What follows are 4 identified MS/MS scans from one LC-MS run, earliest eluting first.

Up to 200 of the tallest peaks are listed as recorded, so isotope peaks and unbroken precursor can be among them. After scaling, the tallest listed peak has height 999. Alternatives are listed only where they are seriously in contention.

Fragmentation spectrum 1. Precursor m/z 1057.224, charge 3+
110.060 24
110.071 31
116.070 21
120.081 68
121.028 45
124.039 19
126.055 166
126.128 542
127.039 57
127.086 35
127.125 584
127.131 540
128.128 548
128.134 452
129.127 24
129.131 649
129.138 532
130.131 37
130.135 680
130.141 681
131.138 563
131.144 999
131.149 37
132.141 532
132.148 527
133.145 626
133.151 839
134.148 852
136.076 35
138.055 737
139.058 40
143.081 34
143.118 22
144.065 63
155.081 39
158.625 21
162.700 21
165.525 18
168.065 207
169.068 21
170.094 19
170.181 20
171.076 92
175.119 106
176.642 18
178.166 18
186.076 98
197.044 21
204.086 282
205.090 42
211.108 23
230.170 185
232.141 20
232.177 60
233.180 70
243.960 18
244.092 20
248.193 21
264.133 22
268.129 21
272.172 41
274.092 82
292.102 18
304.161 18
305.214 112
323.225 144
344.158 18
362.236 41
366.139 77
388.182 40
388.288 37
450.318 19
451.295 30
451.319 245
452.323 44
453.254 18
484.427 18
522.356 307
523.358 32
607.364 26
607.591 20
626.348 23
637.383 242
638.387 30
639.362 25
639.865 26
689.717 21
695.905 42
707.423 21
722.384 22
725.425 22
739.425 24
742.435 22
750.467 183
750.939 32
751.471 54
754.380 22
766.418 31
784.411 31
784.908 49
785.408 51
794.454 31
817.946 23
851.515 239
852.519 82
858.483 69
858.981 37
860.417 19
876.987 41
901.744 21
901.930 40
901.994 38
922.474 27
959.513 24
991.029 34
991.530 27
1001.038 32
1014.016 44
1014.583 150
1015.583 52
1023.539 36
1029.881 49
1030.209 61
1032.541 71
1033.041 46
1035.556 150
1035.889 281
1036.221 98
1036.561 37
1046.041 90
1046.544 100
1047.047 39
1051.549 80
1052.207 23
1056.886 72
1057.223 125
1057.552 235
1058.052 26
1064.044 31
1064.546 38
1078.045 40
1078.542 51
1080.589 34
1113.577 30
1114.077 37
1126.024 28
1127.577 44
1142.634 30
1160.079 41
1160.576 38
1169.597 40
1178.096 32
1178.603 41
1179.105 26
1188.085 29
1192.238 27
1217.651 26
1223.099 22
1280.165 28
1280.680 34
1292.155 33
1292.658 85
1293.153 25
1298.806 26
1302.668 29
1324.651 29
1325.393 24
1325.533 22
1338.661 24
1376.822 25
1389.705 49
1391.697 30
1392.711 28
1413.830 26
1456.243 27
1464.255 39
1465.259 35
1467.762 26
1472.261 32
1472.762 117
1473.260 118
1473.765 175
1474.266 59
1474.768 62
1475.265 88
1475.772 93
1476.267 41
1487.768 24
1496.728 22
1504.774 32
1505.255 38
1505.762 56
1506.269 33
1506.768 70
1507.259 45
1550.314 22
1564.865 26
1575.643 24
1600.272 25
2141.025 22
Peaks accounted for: reporter ion (126.128) | reporter ion (127.125) | reporter ion (127.131) | reporter ion (128.128) | reporter ion (128.134) | reporter ion (129.127) | reporter ion (129.131) | reporter ion (129.138) | reporter ion (130.131) | reporter ion (130.135) | reporter ion (130.141) | reporter ion (131.138) | reporter ion (131.144) | reporter ion (131.149) | reporter ion (132.141) | reporter ion (132.148) | reporter ion (133.145) | reporter ion (133.151) | reporter ion (134.148) | imm Y (136.076) | whole tag (305.214) | b1 (362.236) | y1 (451.319) | y1 M+1 (452.323) | y2 (522.356) | y2 M+1 (523.358) | y3 (637.383) | y3 M+1 (638.387) | b9(2+) (639.362) | b9(2+) M+1 (639.865) | b10(2+) (695.905) | b11(2+) (739.425) | y4 (750.467) | y4 M+1 (751.471) | b4 (766.418) | b13-NH3(2+) (817.946) | y5 (851.515) | y5 M+1 (852.519) | b16(2+) (1014.016) | y6 (1014.583) | y6 M+1 (1015.583) | parent-CH4SO(3+) (1035.556) | parent-CH4SO(3+) M+1 (1035.889) | parent-CH4SO(3+) M+2 (1036.221) | parent-CH4SO(3+) M+3 (1036.561) | parent(3+) (1056.886) | parent(3+) M+1 (1057.223) | parent(3+) M+2 (1057.552) | b17(2+) (1078.045) | b17(2+) M+1 (1078.542) | y7 (1142.634) | y20(2+) (1280.165) | y8 (1302.668) | y9 (1389.705) | b11-CH4SO (1413.830) | b12 (1564.865)
Best match: (+304.21)-GM(+15.99)TRPLSTLISSSQSC(+57.02)QYTLDAK(+304.21) at M+1
Conf.: 0.98

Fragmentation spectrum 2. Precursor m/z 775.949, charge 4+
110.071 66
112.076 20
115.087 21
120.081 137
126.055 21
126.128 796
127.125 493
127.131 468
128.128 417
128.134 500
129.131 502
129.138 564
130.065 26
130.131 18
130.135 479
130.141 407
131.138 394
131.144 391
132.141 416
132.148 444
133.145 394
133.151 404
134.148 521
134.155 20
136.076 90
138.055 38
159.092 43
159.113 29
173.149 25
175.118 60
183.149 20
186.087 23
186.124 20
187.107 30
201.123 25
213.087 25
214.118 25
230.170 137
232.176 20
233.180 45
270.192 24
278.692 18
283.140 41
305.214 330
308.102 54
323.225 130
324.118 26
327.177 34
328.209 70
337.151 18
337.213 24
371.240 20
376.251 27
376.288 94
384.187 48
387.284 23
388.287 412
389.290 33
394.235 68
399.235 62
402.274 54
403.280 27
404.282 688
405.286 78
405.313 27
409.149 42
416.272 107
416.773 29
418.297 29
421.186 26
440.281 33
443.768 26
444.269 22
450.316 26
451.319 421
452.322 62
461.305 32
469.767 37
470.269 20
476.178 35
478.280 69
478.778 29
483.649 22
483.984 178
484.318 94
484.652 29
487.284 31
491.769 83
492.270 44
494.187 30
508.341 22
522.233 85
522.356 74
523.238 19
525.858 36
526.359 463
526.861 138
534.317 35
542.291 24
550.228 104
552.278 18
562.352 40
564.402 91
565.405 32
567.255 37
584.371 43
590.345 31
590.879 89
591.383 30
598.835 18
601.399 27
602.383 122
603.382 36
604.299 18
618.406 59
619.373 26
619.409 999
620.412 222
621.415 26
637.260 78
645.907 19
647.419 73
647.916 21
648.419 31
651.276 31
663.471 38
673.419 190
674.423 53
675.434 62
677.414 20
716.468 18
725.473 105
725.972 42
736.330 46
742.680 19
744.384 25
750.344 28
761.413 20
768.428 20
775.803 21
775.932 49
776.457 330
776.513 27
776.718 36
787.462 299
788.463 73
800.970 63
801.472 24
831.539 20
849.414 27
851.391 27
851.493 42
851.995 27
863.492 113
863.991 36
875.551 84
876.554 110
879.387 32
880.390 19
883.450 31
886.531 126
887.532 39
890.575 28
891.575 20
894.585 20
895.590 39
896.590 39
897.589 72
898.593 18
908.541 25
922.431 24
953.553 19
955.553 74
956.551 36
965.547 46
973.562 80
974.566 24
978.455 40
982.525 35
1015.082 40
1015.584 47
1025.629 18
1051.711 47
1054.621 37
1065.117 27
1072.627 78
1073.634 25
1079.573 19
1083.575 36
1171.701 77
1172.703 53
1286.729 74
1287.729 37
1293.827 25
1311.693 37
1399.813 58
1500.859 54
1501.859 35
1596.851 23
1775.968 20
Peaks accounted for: reporter ion (126.128) | reporter ion (127.125) | reporter ion (127.131) | reporter ion (128.128) | reporter ion (128.134) | reporter ion (129.131) | reporter ion (129.138) | reporter ion (130.131) | reporter ion (130.135) | reporter ion (130.141) | reporter ion (131.138) | reporter ion (131.144) | reporter ion (132.141) | reporter ion (132.148) | reporter ion (133.145) | reporter ion (133.151) | reporter ion (134.148) | reporter ion (134.155) | internal VS-CO (159.113) | internal AN (186.087) | internal NV-CO (186.124) | internal VS (187.107) | internal NV (214.118) | internal RL (270.192) | whole tag (305.214) | internal C(+47.98)R (308.102) | a1 (376.288) | internal PTAN (384.187) | internal RLE (399.235) | b1 (404.282) | b1 M+1 (405.286) | internal TC(+47.98)R (409.149) | internal C(+47.98)RL (421.186) | y1 (451.319) | y1 M+1 (452.322) | y7(3+) (483.984) | y7(3+) M+1 (484.318) | y7(3+) M+2 (484.652) | internal LTC(+47.98)R (522.233) | y2 (522.356) | internal LTC(+47.98)R M+1 (523.238) | y4(2+) (526.359) | y4(2+) M+1 (526.861) | y8(3+) (534.317) | internal C(+47.98)RLE (550.228) | internal EK(+304.21) (562.352) | b3-H2O (584.371) | y5(2+) (590.879) | y5(2+) M+1 (591.383) | y3-H2O (601.399) | b3 (602.383) | b3 M+1 (603.382) | y3 (619.409) | y3 M+1 (620.412) | y3 M+2 (621.415) | y6(2+) (647.419) | y6(2+) M+1 (647.916) | y6(2+) M+2 (648.419) | b4 (673.419) | b4 M+1 (674.423) | internal LEK(+304.21) (675.434) | y7-H2O(2+) (716.468) | y7(2+) (725.473) | y7(2+) M+1 (725.972) | b5 (787.462) | b5 M+1 (788.463) | y8(2+) (800.970) | y8(2+) M+1 (801.472) | internal RLEK(+304.21) (831.539) | y9(2+) (851.493) | y9(2+) M+1 (851.995) | b6 (886.531) | b6 M+1 (887.532) | b7-H2O (955.553) | b7-H2O M+1 (956.551) | y11(2+) (965.547) | b7 (973.562) | b7 M+1 (974.566) | y12(2+) (1015.082) | y12(2+) M+1 (1015.584) | y4 (1051.711) | b8-H2O (1054.621) | b8 (1072.627) | b8 M+1 (1073.634) | b9 (1171.701) | b9 M+1 (1172.703) | b10 (1286.729) | b10 M+1 (1287.729) | y6 (1293.827) | b11 (1399.813) | b12 (1500.859) | b12 M+1 (1501.859)
Best match: (+304.21)-VPTANVSVVDLTC(+47.98)RLEK(+304.21)PAK(+304.21)
Conf.: 0.90

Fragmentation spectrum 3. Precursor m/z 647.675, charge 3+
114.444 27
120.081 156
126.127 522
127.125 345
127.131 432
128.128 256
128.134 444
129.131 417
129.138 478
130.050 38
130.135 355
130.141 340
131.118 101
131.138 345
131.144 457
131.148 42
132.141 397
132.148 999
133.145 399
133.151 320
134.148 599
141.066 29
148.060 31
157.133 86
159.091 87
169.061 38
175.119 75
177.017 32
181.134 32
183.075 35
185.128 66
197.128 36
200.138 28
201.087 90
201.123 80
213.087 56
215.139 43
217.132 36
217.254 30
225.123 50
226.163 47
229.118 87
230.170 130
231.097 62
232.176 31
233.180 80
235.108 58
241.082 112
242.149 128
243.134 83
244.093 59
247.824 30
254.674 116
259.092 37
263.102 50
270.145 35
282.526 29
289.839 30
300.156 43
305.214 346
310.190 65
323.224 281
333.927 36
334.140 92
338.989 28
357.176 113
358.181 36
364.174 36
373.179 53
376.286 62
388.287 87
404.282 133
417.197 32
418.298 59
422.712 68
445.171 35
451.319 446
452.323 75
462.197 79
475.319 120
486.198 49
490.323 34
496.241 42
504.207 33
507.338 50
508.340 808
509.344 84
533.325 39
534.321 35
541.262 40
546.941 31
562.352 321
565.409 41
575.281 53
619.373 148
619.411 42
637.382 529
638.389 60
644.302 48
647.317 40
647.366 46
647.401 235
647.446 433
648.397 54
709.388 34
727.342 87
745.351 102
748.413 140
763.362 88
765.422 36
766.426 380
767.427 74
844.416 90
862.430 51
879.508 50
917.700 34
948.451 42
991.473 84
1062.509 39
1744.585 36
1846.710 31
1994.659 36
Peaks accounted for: imm F (120.081) | reporter ion (126.127) | reporter ion (127.125) | reporter ion (127.131) | reporter ion (128.128) | reporter ion (128.134) | reporter ion (129.131) | reporter ion (129.138) | reporter ion (130.135) | reporter ion (130.141) | reporter ion (131.138) | reporter ion (131.144) | reporter ion (131.148) | reporter ion (132.141) | reporter ion (132.148) | reporter ion (133.145) | reporter ion (133.151) | reporter ion (134.148) | internal AL-CO (157.133) | internal EA-H2O (183.075) | internal AL (185.128) | internal EA (201.087) | internal TV (201.123) | internal LE-CO (215.139) | b2-NH3 (225.123) | y1(2+) (226.163) | internal VE (229.118) | internal EE-CO (231.097) | internal DF-CO (235.108) | internal EE-H2O (241.082) | b2 (242.149) | internal LE (243.134) | internal QD (244.093) | y2(2+) (254.674) | internal EE (259.092) | internal DF (263.102) | internal VEA (300.156) | whole tag (305.214) | y3-H2O(2+) (310.190) | internal DFA (334.140) | b3 (357.176) | b3 M+1 (358.181) | internal STVE (417.197) | y1 (451.319) | y1 M+1 (452.323) | internal QDFA (462.197) | y2 (508.340) | y2 M+1 (509.344) | b5 (575.281) | y3-H2O (619.373) | y3 (637.382) | y3 M+1 (638.389) | b6-H2O (644.302) | b7-H2O (745.351) | y4-H2O (748.413) | b7 (763.362) | y4 (766.426) | y4 M+1 (767.427) | b8-H2O (844.416) | b8 (862.430) | y5 (879.508) | b9 (991.473) | b10 (1062.509)
Best match: LQDFASTVEALEEGK(+304.21)
Conf.: 0.99

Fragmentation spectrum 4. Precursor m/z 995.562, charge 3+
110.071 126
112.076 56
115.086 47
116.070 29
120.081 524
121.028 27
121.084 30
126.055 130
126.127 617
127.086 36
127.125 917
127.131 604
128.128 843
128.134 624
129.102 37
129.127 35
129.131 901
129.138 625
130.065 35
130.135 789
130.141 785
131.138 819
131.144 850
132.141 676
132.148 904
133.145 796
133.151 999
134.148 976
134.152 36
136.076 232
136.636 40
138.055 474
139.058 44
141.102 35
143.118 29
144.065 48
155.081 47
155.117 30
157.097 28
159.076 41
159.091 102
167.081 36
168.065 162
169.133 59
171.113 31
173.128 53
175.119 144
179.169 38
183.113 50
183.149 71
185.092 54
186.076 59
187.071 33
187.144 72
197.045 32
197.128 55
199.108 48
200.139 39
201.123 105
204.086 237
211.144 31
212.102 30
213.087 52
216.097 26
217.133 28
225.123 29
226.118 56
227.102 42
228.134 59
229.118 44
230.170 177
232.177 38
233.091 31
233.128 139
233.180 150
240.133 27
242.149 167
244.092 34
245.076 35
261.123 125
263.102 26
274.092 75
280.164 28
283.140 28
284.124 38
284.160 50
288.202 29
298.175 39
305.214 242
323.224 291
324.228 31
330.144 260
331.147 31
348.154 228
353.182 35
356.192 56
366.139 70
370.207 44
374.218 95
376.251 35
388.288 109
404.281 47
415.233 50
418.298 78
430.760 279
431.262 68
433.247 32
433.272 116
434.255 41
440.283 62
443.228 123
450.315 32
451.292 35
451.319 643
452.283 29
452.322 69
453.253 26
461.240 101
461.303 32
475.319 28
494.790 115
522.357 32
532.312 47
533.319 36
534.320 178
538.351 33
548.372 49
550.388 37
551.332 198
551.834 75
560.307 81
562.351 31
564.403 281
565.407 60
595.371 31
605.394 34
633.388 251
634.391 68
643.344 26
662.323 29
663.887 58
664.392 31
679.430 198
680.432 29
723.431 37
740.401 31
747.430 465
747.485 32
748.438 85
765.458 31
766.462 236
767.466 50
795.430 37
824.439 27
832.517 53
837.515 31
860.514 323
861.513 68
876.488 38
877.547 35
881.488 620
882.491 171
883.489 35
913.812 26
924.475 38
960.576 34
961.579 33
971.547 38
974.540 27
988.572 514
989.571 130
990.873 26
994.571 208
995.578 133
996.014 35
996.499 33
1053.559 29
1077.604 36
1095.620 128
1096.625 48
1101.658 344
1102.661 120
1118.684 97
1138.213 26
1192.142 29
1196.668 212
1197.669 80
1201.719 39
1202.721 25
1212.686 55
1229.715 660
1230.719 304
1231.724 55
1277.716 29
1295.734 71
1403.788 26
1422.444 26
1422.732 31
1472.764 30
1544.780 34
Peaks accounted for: reporter ion (126.127) | reporter ion (127.125) | reporter ion (127.131) | reporter ion (128.128) | reporter ion (128.134) | reporter ion (129.127) | reporter ion (129.131) | reporter ion (129.138) | reporter ion (130.135) | reporter ion (130.141) | reporter ion (131.138) | reporter ion (131.144) | reporter ion (132.141) | reporter ion (132.148) | reporter ion (133.145) | reporter ion (133.151) | reporter ion (134.148) | reporter ion (134.152) | imm Y (136.076) | internal TV-CO (173.128) | internal TV-H2O (183.113) | internal NL-CO (200.139) | internal TV (201.123) | internal QP (226.118) | internal NL (228.134) | internal LN(+0.98) (229.118) | internal PY-CO (233.128) | internal LQ (242.149) | internal PY (261.123) | whole tag (305.214) | internal PYS-H2O (330.144) | internal PYS-H2O M+1 (331.147) | internal PYS (348.154) | internal NLQ (356.192) | internal QLQ (370.207) | b1 (433.272) | y1 (451.319) | y1 M+1 (452.322) | internal PYSL (461.240) | b2 (534.320) | internal PYSLV (560.307) | y2 (564.403) | y2 M+1 (565.407) | a3 (605.394) | b3 (633.388) | b3 M+1 (634.391) | y3 (679.430) | y3 M+1 (680.432) | b4 (747.430) | b4 M+1 (748.438) | y4 (766.462) | y4 M+1 (767.466) | a5 (832.517) | b5 (860.514) | b5 M+1 (861.513) | y5 (881.488) | y5 M+1 (882.491) | y5 M+2 (883.489) | a6 (960.576) | a6 M+1 (961.579) | b6-NH3 (971.547) | b6 (988.572) | b6 M+1 (989.571) | y7-H2O (1077.604) | y7 (1095.620) | y7 M+1 (1096.625) | b7 (1101.658) | b7 M+1 (1102.661) | y8 (1196.668) | y8 M+1 (1197.669) | a8 (1201.719) | a8 M+1 (1202.721) | b8-NH3 (1212.686) | b8 (1229.715) | b8 M+1 (1230.719) | b8 M+2 (1231.724) | y9-H2O (1277.716) | y9 (1295.734)
Best match: (+304.21)-QTVNLQLQPYSLVTTLN(+0.98)SDLK(+304.21)
Conf.: 0.99

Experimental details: Organism of origin: Homo sapiens. The proteins underwent trypsin digestion. Instrument = Orbitrap Exploris 480; fragmentation = HCD.